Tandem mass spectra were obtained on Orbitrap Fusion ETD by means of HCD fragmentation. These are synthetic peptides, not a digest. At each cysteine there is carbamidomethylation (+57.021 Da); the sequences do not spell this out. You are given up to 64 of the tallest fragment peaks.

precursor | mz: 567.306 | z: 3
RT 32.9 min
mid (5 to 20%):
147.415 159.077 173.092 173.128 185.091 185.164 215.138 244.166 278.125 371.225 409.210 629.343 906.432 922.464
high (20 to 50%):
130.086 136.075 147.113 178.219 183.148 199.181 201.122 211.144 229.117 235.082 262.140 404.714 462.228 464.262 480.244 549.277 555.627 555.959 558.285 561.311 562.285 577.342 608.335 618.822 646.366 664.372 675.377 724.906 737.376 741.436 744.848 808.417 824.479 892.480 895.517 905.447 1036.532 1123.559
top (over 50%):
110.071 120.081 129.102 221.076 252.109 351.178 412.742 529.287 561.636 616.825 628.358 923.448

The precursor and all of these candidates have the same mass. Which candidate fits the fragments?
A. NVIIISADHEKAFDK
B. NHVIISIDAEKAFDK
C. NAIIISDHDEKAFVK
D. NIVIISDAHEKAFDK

The peptide is NHVIISIDAEKAFDK (B).

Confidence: 0.99
Marked peaks: 252.109 = b2 | 129.102 = y1-H2O | 529.287 = y14³⁺ | 561.636 = parent-NH3³⁺ | 923.448 = y8 | 351.178 = b3 | 120.081 = immonium F | 110.071 = immonium H | 147.113 = y1 | 675.377 = y12²⁺ | 646.366 = b12²⁺ | 235.082 = b2-NH3 | 1123.559 = y10 | 201.122 = internal IS | 464.262 = b4 | 724.906 = y13²⁺ | 664.372 = b6 | 562.285 = y10²⁺ | 808.417 = y7 | 577.342 = b5 | 480.244 = y4 | 618.822 = y11²⁺ | 608.335 = y5 | 404.714 = y7²⁺ | 130.086 = y1-NH3 | 462.228 = y8²⁺ | 229.117 = internal ID | 262.140 = y2 | 737.376 = y6 | 905.447 = y8-H2O | 892.480 = b8 | 561.311 = parent-H2O³⁺ | 1036.532 = y9 | 173.128 = internal IS-CO | 409.210 = y3 | 906.432 = y8-NH3